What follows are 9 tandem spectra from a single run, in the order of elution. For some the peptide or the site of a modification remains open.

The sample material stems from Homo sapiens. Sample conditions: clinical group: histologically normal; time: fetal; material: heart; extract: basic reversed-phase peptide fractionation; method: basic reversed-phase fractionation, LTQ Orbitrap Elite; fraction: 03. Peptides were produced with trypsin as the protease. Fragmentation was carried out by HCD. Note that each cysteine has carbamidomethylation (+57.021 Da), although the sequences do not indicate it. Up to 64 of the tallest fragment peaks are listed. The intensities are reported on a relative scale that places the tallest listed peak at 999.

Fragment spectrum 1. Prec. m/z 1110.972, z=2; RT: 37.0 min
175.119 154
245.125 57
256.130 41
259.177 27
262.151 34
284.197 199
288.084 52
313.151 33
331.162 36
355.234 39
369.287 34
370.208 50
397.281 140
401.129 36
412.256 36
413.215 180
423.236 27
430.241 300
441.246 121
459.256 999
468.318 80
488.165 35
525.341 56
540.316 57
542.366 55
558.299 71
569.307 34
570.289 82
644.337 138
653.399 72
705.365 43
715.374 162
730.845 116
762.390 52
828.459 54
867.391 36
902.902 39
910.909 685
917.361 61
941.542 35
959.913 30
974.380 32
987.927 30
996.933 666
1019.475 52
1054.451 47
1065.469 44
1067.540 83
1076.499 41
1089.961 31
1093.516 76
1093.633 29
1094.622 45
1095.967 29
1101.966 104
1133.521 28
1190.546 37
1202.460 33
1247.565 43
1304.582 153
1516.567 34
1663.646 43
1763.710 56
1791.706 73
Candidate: (+42.01)-ADGDSGSERGGGGGPCGFQPASR
Estimated probability: 99%
Source protein: Transcriptional regulator protein Pur-beta (PURB, Q96QR8)
Explained peaks:
y1	175.12
y2	262.15
y4	430.24
y5	558.30
y6	705.37
y7	762.39
y9	1019.48
y10	1076.50
y11	1133.52
y12	1190.55
y13	1247.57
y14	1304.58
y15 2+	730.85
y18 2+	867.39
y19 2+	910.91
y21 2+	996.93
y22 2+	1054.45
b4	401.13
b5	488.17
b9	917.36
b10	974.38
b14	1202.46
b17	1516.57
b18	1663.65
b19	1791.71
y2-NH3	245.13
y4-NH3	413.22
y20-NH3 2+	959.91
y21-H2O 2+	987.93
a19	1763.71
prec-H2O 2+	1101.97
internal PAS	256.13
internal DGD	288.08

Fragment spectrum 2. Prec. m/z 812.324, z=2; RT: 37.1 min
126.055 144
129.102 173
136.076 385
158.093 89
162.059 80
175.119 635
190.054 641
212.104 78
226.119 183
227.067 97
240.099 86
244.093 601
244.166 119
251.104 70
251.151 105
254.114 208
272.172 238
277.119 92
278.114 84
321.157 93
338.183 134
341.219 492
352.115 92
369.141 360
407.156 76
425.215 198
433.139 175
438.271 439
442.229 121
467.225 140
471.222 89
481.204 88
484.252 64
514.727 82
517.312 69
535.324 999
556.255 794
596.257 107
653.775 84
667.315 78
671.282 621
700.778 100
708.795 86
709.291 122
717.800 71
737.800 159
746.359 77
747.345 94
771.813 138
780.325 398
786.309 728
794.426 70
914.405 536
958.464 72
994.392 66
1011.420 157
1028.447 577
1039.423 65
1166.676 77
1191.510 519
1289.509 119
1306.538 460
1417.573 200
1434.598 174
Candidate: (+42.01)-M(+15.99)QDYNKDDMSYR
Estimated probability: 99%
Source protein: LIM domain only protein 7 (LMO7, Q8WWI1)
Explained peaks:
y1	175.12
y2	338.18
y3	425.22
y4	556.26
y5	671.28
y6	786.31
y7	914.41
y8	1028.45
y8 2+	514.73
y9	1191.51
y9 2+	596.26
y10	1306.54
y10 2+	653.78
y11	1434.60
y11 2+	717.80
b1	190.05
b3	433.14
y1-NH3	158.09
y2-NH3	321.16
y8-NH3	1011.42
y10-NH3	1289.51
y11-NH3	1417.57
y11-H2O 2+	708.80
y11-NH3 2+	709.29
b2-CH4SO	254.11
b3-CH4SO	369.14
a1	162.06
prec-CH4SO 2+	780.33
internal QD	244.09
internal SY	251.10
internal YN	278.11
internal QDY	407.16
Y immonium	136.08

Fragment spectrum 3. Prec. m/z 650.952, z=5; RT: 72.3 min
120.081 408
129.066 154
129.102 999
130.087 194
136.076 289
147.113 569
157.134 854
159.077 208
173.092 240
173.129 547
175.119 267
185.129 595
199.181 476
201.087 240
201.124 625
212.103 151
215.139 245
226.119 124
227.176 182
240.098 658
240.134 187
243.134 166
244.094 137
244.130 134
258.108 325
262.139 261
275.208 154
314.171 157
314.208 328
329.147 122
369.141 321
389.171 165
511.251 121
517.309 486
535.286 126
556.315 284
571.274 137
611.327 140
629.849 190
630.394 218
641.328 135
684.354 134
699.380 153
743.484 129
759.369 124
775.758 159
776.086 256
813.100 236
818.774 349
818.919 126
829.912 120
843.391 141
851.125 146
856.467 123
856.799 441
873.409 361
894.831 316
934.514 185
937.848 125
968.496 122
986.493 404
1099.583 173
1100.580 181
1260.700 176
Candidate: LAEQELIETSERVQ(+0.98)LLHSQNTSLINQKK
Estimated probability: 75%
Other contenders: LAEQELIETSERVQLLHSQNTSLINQKK picked at isotope +1 (15%); another sequence or form (10%)
A deamidated peptide is hard to tell from a heavier isotope of the unmodified one.
Explained peaks for the leading candidate:
y1	147.11
y2	275.21
y4	517.31
y5	630.39
y6	743.48
y11	1260.70
y12 2+	699.38
y20 3+	775.76
y21 3+	818.77
y22 3+	856.47
b2	185.13
b3	314.17
b5	571.27
b6	684.35
y1-H2O	129.10
y1-NH3	130.09
a2	157.13
internal SLI	314.21
internal AEQ	329.15
y20 3+ iso1	776.09

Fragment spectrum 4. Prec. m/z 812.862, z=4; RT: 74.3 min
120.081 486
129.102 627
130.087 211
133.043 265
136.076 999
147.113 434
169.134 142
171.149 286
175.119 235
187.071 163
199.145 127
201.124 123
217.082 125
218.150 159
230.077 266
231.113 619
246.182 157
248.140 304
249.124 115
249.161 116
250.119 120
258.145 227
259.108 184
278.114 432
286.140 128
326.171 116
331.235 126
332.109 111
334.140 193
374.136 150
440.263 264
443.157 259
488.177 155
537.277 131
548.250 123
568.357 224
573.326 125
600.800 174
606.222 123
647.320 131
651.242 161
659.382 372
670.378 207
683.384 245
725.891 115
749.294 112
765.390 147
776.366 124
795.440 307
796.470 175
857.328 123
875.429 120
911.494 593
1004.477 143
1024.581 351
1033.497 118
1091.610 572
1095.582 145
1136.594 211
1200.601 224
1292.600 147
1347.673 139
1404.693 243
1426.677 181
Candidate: QFDNYGEEFTM(+15.99)HDTIGCYLDIDKGHVK
Estimated probability: 90%
Source protein: ATP-dependent RNA helicase DDX1 (DDX1, Q92499)
Explained peaks:
y1	147.11
y2	246.18
y4	440.26
y5	568.36
y6	683.38
y7	796.47
y8	911.49
y9	1024.58
y11	1347.67
y12	1404.69
y1-H2O	129.10
y1-NH3	130.09
b2-NH3	259.11
b3-NH3	374.14
b4-NH3	488.18
b5-NH3	651.24
b12-H2O 2+	749.29
b14-H2O 2+	857.33
a2	248.14
F immonium	120.08
C(cam) immonium	133.04
Y immonium	136.08

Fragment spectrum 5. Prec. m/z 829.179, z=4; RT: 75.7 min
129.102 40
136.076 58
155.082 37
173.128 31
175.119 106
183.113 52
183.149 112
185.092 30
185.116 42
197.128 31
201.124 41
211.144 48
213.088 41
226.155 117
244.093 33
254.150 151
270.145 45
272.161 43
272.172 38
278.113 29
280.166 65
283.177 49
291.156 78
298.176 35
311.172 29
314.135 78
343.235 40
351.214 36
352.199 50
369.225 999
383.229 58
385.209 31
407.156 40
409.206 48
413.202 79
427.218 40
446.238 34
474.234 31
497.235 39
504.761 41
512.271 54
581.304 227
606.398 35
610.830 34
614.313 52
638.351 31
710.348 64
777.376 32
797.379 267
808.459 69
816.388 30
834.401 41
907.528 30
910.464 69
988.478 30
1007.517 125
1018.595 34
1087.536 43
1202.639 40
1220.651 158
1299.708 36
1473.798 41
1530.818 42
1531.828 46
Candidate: VTAVNEYGPGVPTDVPKPVLASDPLSEPDPPR
Estimated probability: 90%
Source protein: Titin (TTN, Q8WZ42)
Explained peaks:
y1	175.12
y2	272.17
y3	369.23
y3 2+	185.12
y5	581.30
y5 2+	291.16
y6	710.35
y7	797.38
y8	910.46
y9	1007.52
b2	201.12
b3	272.16
b6	614.31
b7	777.38
b8	834.40
b10	988.48
b11	1087.54
y3-H2O	351.21
y3-NH3	352.20
b2-H2O	183.11
b3-H2O	254.15
b8-H2O	816.39
a2	173.13
internal GP	155.08
internal PL-CO	183.15
internal DP-CO	185.09
internal VP	197.13
internal PL	211.14
internal DP	213.09
internal PK	226.16
internal NE	244.09
internal VPT-H2O	280.17
internal VPT	298.18
internal GPGV	311.17
internal PTD	314.14
internal NEY	407.16
internal VPTD	413.20
internal PLSE	427.22
internal PKPVLA	606.40
internal PTDVPK	638.35
Y immonium	136.08

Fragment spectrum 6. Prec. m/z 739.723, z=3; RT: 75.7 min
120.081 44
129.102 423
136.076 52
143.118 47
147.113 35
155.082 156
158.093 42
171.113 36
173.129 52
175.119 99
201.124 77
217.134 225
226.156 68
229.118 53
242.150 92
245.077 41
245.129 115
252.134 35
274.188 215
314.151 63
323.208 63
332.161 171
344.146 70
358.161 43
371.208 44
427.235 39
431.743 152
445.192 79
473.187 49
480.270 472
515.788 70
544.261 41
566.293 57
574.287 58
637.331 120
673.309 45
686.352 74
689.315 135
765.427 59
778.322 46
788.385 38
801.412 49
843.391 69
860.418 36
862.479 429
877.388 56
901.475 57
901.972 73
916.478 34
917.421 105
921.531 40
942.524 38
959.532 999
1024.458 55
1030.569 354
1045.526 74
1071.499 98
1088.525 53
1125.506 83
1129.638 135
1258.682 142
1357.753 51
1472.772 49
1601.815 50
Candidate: (+43.01)-KPFSIEDVEVAPPKAYEVR
Estimated probability: 99%
Source protein: All-trans-retinol dehydrogenase [NAD(+)] ADH1B (ADH1B, P00325)
Explained peaks:
y1	175.12
y2	274.19
y4	566.29
y5	637.33
y6	765.43
y7	862.48
y7 2+	431.74
y8	959.53
y8 2+	480.27
y9	1030.57
y9 2+	515.79
y10	1129.64
y11	1258.68
y12	1357.75
y13	1472.77
y14	1601.82
y14 2+	801.41
y16 2+	901.48
b4 2+	252.13
b7	860.42
b9	1088.53
y1-NH3	158.09
b7-NH3	843.39
b9-NH3	1071.50
internal VA-CO	143.12
internal VA	171.11
internal SI-CO	173.13
internal SI	201.12
internal PF-CO	217.13
internal PK	226.16
internal VE	229.12
internal ED	245.08
internal PF	245.13
internal PFS-H2O	314.15
internal PPK	323.21
internal PFS	332.16
internal EDV	344.15
internal IED	358.16
internal SIED	445.19
internal EDVE	473.19
internal PFSIE	574.29
internal PPKAYE	686.35
internal PFSIED	689.32
F immonium	120.08
Y immonium	136.08
y16 2+ iso1	901.97

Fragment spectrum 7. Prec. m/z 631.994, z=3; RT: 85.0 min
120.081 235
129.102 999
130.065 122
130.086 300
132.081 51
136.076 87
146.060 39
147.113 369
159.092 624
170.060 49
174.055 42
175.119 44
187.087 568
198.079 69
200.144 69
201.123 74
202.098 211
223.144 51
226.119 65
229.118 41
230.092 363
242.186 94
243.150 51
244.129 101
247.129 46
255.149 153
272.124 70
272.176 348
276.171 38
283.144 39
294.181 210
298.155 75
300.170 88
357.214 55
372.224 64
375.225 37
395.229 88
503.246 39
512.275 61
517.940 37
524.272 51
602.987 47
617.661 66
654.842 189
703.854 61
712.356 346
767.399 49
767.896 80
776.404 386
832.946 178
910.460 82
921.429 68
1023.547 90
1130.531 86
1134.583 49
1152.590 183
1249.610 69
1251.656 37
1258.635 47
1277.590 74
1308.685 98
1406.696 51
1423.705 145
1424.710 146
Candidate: (+43.01)-WLKDGVELTREETFK
Estimated probability: 99%
Source protein: Myosin-binding protein C, cardiac-type (MYBPC3, Q14896)
Explained peaks:
y1	147.11
y2	294.18
y3	395.23
y4	524.27
y7	910.46
y8	1023.55
y8 2+	512.28
y9	1152.59
y10	1251.66
y11	1308.69
y11 2+	654.84
y12	1423.71
y12 2+	712.36
y13 2+	776.40
y13 3+	517.94
y14 2+	832.95
b1	230.09
y1-H2O	129.10
y1-NH3	130.09
y2-H2O	276.17
y9-H2O	1134.58
y13-H2O 2+	767.40
y13-NH3 2+	767.90
a1	202.10
internal VE-CO	201.12
internal VE	229.12
internal LK	242.19
internal KD	244.13
internal DGV	272.12
internal LKD	357.21
F immonium	120.08
W immonium	159.09
y12 iso1	1424.71

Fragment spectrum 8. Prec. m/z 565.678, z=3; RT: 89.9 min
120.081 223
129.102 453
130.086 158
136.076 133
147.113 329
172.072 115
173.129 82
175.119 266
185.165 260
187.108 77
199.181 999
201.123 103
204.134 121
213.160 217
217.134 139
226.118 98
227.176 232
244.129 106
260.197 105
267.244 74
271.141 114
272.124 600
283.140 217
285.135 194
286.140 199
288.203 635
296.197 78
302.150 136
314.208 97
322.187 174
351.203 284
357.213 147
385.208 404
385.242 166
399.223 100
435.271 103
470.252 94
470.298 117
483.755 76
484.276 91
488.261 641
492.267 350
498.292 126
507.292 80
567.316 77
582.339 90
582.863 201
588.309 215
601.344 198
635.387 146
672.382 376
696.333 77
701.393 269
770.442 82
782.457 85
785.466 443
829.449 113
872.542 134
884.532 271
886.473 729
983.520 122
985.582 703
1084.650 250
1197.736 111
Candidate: LLGN(+0.98)VLVTVLAIHFGK
Estimated probability: 99%
Explained peaks:
y1	147.11
y2	204.13
y3	351.20
y4	488.26
y5	601.34
y6	672.38
y7	785.47
y8	884.53
y9	985.58
y10	1084.65
y11	1197.74
b2	227.18
b4	399.22
b5	498.29
y1-H2O	129.10
y1-NH3	130.09
y2-NH3	187.11
y4-H2O	470.25
a2	199.18
a5	470.30
internal VT-CO	173.13
internal VL-CO	185.17
internal VT	201.12
internal VL	213.16
internal GN(+0.98)V	272.12
internal HF	285.14
internal LGN(+0.98)	286.14
internal LVT-H2O	296.20
internal LVT	314.21
internal AIH	322.19
internal LGN(+0.98)V	385.21
internal TVLA	385.24
internal LAIH	435.27
F immonium	120.08

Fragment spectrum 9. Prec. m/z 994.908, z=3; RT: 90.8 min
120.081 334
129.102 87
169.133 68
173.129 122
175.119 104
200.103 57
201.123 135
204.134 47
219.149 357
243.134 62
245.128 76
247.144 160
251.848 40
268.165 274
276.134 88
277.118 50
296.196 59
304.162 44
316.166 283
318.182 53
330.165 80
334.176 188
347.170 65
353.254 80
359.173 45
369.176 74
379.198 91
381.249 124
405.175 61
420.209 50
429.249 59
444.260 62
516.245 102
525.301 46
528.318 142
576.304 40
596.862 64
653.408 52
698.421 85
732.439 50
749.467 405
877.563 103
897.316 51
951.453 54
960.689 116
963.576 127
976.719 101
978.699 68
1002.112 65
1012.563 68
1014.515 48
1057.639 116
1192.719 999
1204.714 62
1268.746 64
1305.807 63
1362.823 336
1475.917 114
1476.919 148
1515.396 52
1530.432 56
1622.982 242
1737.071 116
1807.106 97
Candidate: FVSLEGFAQPVAIFLGIPFAKPPLGPLR picked at isotope +1
Estimated probability: 90%
Source protein: Liver carboxylesterase 1 (CES1, P23141)
Explained peaks:
y1	175.12
y7	749.47
y8	877.56
y11	1192.72
y11 2+	596.86
y12	1305.81
y12 2+	653.41
y13	1362.82
y14	1475.92
y15	1622.98
y17	1807.11
y19 2+	1002.11
b2	247.14
b3	334.18
b5	576.30
y7-NH3	732.44
y20-NH3 2+	1057.64
b3-H2O	316.17
b4-H2O	429.25
a2	219.15
internal SL-CO	173.13
internal AQ	200.10
internal SL	201.12
internal LE	243.13
internal PF	245.13
internal PVA	268.17
internal GFA	276.13
internal FLG	318.18
internal SLE	330.17
internal FAQ	347.17
internal PVAI	381.25
internal EGFA	405.18
internal PFAK	444.26
internal PVAIF	528.32
F immonium	120.08
y14 iso1	1476.92